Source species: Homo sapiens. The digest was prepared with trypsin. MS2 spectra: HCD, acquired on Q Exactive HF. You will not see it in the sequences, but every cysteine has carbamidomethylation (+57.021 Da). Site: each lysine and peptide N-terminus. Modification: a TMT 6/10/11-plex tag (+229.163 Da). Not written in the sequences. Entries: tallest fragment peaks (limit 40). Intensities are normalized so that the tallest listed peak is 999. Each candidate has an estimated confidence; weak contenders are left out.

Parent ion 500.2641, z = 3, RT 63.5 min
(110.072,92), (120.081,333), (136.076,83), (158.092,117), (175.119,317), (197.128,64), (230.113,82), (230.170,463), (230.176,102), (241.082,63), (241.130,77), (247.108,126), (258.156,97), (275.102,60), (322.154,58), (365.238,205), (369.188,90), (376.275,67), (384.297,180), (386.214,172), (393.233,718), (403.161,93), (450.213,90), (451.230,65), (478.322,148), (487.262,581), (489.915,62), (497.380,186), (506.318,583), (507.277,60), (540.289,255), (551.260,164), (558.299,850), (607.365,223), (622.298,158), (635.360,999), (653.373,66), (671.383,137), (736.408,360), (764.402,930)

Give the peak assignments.
175.119: y1 +R
322.154: y2 +M[Oxidation]
450.213: y3 +Q
551.260: y4 +T
622.298: y5 +A
393.233: b1 +Y
506.318: b2 +L
635.360: b3 +E
764.402: b4 +E
158.092: y1-NH3
258.156: y2-CH4SO
386.214: y3-CH4SO
487.262: y4-CH4SO
558.299: y5-CH4SO
671.383: y6-CH4SO
365.238: a1
478.322: a2
607.365: a3
736.408: a4
230.113: int(TQ)
136.076: Y immonium
230.170: tag ion

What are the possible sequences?
YLEEIATQM[Oxidation]R, confident, 99%

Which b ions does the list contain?
b1, b2, b3 and b4.

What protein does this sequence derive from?
ATP-dependent 6-phosphofructokinase, platelet type (PFKP, Q01813), residues 487 to 496.

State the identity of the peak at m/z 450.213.
m/z 450.213 is labelled y3, which refers to the last 3 residues (QMR), charge 1+.

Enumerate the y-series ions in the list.
y1, y2, y3, y4 and y5.